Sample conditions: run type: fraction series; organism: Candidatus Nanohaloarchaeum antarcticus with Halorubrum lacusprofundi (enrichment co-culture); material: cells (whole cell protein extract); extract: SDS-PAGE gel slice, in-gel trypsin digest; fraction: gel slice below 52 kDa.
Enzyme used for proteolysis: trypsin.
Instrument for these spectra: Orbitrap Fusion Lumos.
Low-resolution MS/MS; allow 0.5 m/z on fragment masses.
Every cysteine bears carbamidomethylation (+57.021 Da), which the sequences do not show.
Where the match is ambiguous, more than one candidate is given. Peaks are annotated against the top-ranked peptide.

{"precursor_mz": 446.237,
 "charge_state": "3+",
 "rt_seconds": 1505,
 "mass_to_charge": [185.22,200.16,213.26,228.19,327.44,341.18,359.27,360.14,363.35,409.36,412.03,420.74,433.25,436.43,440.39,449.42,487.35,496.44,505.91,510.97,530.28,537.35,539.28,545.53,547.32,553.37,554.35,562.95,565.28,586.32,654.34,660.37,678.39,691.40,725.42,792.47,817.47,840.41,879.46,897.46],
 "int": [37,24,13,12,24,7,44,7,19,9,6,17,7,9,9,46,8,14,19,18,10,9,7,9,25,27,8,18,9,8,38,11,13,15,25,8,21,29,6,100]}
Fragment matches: y3 = 359.27 | y4 = 496.44 | y5 = 553.37 | y6 = 654.34 | y7 = 725.42 | y7(2+) = 363.35 | y8 = 840.41 | y8(2+) = 420.74 | y9 = 897.46 | y9(2+) = 449.42 | y10(2+) = 505.91 | y11(2+) = 562.95 | b2 = 213.26 | b4 = 440.39 | y3-H2O = 341.18 | y9-H2O = 879.46 | a2 = 185.22 | y3 13C = 360.14 | y5 13C = 554.35
Interpretation: LVNLGN(deam)ATGHPSR (almost certain)
Calculated mass: 1335.6895 Da | Cleavages seen: 9 of 12 | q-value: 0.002 | Neutral mass: 1335.689 Da | Order taken from the database: L1-V2, P11-R13